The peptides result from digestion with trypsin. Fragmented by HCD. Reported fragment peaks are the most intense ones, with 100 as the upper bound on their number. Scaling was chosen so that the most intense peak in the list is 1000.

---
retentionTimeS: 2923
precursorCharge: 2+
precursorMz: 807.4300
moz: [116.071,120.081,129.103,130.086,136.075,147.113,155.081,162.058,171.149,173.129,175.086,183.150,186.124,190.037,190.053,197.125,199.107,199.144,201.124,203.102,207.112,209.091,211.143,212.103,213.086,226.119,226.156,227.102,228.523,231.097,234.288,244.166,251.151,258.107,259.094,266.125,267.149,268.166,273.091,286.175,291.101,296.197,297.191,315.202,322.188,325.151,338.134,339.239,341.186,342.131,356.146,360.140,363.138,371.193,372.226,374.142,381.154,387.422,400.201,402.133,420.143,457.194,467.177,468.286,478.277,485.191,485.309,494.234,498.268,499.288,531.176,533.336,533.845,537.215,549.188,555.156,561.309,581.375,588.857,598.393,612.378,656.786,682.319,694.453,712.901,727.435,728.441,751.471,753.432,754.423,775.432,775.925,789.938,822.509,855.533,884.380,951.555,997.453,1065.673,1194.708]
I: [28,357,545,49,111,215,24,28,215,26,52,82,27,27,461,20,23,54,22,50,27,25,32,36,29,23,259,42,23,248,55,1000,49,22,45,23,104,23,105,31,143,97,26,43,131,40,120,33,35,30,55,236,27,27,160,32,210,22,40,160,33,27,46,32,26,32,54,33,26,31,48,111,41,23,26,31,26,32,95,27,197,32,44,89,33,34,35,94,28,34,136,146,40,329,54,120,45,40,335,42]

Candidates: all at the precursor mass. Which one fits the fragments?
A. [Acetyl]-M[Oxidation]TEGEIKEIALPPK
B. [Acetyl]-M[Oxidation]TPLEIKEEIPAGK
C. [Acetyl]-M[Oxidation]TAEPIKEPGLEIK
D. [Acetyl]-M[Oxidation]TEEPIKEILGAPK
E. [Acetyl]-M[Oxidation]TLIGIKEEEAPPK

Answer: D ([Acetyl]-M[Oxidation]TEEPIKEILGAPK).

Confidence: 0.99
Peak identities:
- y(2), 244.17
- y(1)-H2O, 129.10
- b(1), 190.05
- y(10), 1065.67
- y(2)-H2O, 226.16
- internal TEE, 360.14
- y(1), 147.11
- y(4), 372.23
- b(3)-H2O, 402.13
- b(2), 291.10
- precursor-CH4SO++, 775.43
- y(10)++, 533.34
- b(2)-H2O, 273.09
- y(11)-H2O++, 588.86
- internal PIKEIL, 694.45
- b(3)-CH4SO, 356.15
- y(5), 485.31
- y(8), 855.53
- y(1)-NH3, 130.09
- b(4)-H2O, 531.18
- y(3), 315.20
- y(11), 1194.71
- b(2)-CH4SO, 227.10
- y(7), 727.44
- y(13)++, 712.90
- internal PIK, 339.24
- b(3), 420.14
- b(4)-CH4SO, 485.19
- y(5)-NH3, 468.29
- internal TEE-H2O, 342.13
- a(1), 162.06
- internal TEEP, 457.19
- y(6), 598.39
- b(4), 549.19
- y(3)-H2O, 297.19
- internal GAP, 226.12